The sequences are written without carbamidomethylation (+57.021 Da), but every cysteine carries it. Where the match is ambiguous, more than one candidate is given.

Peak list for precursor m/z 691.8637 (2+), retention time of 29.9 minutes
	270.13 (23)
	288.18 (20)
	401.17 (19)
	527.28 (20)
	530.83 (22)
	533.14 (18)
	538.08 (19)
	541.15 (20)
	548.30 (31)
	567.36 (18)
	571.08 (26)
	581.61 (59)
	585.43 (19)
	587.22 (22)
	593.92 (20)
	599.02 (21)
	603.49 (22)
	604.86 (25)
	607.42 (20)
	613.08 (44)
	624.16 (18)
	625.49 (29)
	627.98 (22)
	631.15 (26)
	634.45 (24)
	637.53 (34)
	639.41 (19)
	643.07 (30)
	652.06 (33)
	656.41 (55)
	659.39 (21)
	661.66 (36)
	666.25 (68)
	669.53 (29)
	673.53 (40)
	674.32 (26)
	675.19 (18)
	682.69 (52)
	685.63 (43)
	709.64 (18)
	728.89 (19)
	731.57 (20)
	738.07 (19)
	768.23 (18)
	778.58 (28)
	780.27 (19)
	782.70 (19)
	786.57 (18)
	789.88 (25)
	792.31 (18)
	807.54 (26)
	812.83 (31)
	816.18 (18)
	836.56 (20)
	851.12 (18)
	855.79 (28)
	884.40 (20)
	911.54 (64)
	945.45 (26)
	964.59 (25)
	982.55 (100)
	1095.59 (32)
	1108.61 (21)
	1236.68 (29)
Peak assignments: 982.55 (y8), 911.54 (y7), 656.41 (y11^2+), 682.69 (prec-H2O^2+), 613.08 (y10^2+), 1095.59 (y9), 548.30 (y9^2+), 1236.68 (b11), 807.54 (y6-NH3), 945.45 (b9), 964.59 (y8-H2O), 270.13 (b3-H2O), 1108.61 (b10), 541.15 (b6-H2O), 288.18 (b3), 401.17 (b4), 567.36 (y4)
Suggested sequence: ASEIASEKEYKK (0.99)
Modifications: none; Molecular formula: C60H99N15O22; Precursor error: +2.8 ppm; Matched intensity: 34%; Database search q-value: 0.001; Source protein: Nebulette isoform X1 (NEBL, A0A6J0UBW4); Protein positions: 584-595; Measured neutral mass: 1381.713 Da; Order not shown by the fragments: S6-K8

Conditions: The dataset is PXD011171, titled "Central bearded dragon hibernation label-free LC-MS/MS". The sample was prepared from Pogona vitticeps. Cleaved with trypsin. Mass spectrometer used: Orbitrap Fusion Lumos. Fragments were measured at unit resolution, so match them within 0.5 m/z.